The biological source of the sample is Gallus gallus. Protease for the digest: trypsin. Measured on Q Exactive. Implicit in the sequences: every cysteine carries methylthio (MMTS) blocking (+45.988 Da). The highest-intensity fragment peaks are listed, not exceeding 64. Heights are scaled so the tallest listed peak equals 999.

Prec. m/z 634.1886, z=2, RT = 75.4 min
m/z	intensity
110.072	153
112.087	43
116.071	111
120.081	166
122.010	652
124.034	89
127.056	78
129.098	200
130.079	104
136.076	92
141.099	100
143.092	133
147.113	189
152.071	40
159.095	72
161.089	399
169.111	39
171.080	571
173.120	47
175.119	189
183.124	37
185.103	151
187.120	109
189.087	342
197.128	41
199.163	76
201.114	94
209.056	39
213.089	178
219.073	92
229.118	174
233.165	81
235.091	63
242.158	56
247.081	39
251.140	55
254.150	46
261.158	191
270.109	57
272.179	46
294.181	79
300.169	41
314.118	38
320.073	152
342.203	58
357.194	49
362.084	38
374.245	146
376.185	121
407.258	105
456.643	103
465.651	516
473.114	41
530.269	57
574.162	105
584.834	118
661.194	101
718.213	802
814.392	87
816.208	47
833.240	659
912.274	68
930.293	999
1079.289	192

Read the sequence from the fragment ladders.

The precursor at m/z 634.1886 with charge 2+ has a neutral mass of 1266.363 Da.

y-ion ladder, read starting at the C-terminus, from H2O plus a proton (19.018):
y1 175.119: +156.101 = R
y3 473.114: +297.995 = possibly C(+45.99) + C(+45.99)
y4 574.162: +101.048 = T
y5 661.194: +87.032 = S
y6 718.213: +57.019 = G
y7 833.240: +115.027 = D
y8 930.293: +97.053 = P
y9 1079.289: +148.996 = C(+45.99)
Subtracting the last y ion from MH+: 188.08 = a gap that could be G + M, or S + T

The steps fix (188.08 Da)CPDGST(297.995 Da)R, where a mass stands for residues that they leave open.

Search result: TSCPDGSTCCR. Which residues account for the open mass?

- TS: calculated 188.080, observed 188.08
- C(mmts)C(mmts): calculated 297.994, observed 297.995
Whole peptide: calculated 1266.363 Da, measured 1266.363.

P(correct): 99%
Peak labels: 930.293 is y8, 718.213 is y6, 833.240 is y7, 465.651 is y8++, 189.087 is b2, 1079.289 is y9, 175.119 is y1, 213.089 is PD internal, 320.073 is b3-H2O, 574.162 is y4, 456.643 is y8-H2O++, 661.194 is y5, 270.109 is PDG internal, 816.208 is y7-NH3, 112.087 is imm R-NH3, 473.114 is y3, 362.084 is CPD internal